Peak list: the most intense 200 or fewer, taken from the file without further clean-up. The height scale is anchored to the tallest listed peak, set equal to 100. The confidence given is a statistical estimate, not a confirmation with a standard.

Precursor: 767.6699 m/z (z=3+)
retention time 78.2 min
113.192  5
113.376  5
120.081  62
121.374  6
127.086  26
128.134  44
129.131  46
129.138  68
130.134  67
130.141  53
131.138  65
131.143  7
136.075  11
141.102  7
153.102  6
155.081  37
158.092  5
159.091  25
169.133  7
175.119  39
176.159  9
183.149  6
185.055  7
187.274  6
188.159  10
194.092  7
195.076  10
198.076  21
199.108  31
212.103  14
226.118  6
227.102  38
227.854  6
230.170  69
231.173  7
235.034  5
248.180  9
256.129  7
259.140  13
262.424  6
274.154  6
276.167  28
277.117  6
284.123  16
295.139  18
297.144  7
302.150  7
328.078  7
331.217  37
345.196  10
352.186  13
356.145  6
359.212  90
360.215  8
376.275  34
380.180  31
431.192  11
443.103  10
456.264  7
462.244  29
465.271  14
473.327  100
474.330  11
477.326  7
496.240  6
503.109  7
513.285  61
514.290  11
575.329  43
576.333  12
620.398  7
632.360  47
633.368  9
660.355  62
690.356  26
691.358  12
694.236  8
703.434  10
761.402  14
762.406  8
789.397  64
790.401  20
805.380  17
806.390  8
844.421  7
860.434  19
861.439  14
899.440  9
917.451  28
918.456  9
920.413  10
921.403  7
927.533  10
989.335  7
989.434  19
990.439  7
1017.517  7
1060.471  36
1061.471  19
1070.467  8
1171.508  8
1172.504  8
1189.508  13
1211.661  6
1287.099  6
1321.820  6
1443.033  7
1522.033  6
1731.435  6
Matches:
- [+229.1629]-EPGFEAGPEAS[+79.9663]DDDLWTR	very high
Mods: a TMT 6/10/11-plex tag on the N-terminus and phosphorylation on S11
Formula: C94[13C]4H143N23[15N]O38P
Calculated mass: 2299.9837 Da
Explained intensity: 73%
Cleavages seen: 14 of 17
From protein: Trinucleotide repeat-containing gene 18 protein (TNRC18, O15417)
Residues: 1979-1996
Taxon: Homo sapiens
Residues whose order the peaks leave open: P8-S11
Fragment annotation:
m/z 175.119: y1
m/z 276.167: y2
m/z 462.244: y3
m/z 575.329: y4
m/z 690.356: y5
m/z 805.380: y6
m/z 920.413: y7
m/z 359.212: b1
m/z 456.264: b2
m/z 513.285: b3
m/z 660.355: b4
m/z 789.397: b5
m/z 860.434: b6
m/z 917.451: b7
m/z 158.092: y1-NH3
m/z 259.140: y2-NH3
m/z 989.434: y8-H3PO4
m/z 1060.471: y9-H3PO4
m/z 1189.508: y10-H3PO4
m/z 899.440: b7-H2O
m/z 331.217: a1
m/z 632.360: a4
m/z 761.402: a5
m/z 127.086: internal PG-CO
m/z 155.081: internal PG
m/z 199.108: internal PE-CO
m/z 226.118: internal AGP
m/z 227.102: internal PE
m/z 277.117: internal FE
m/z 284.123: internal GPE
m/z 302.150: internal PGF
m/z 431.192: internal PGFE
m/z 120.081: imm. F
m/z 159.091: imm. W
m/z 230.170: intact tag
m/z 128.134: reporter ion
m/z 129.131: reporter ion
m/z 129.138: reporter ion
m/z 130.134: reporter ion
m/z 130.141: reporter ion
m/z 131.138: reporter ion
m/z 131.143: reporter ion
m/z 231.173: intact tag 13C
m/z 360.215: b1 13C
m/z 514.290: b3 13C
m/z 576.333: y4 13C
m/z 633.368: a4 13C
m/z 691.358: y5 13C
m/z 762.406: a5 13C
m/z 790.401: b5 13C
m/z 806.390: y6 13C
m/z 861.439: b6 13C
m/z 918.456: b7 13C
m/z 990.439: y8-H3PO4 13C
m/z 1061.471: y9-H3PO4 13C

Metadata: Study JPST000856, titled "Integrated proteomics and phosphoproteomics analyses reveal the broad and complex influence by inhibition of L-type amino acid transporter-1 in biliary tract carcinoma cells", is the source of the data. Sample origin: Homo sapiens. Sample conditions: strain: KKU-100; material: biliary tract cancer cells; extract: IMAC phosphopeptide enrichment. Proteins were proteolysed with trypsin. Instrument = Q Exactive.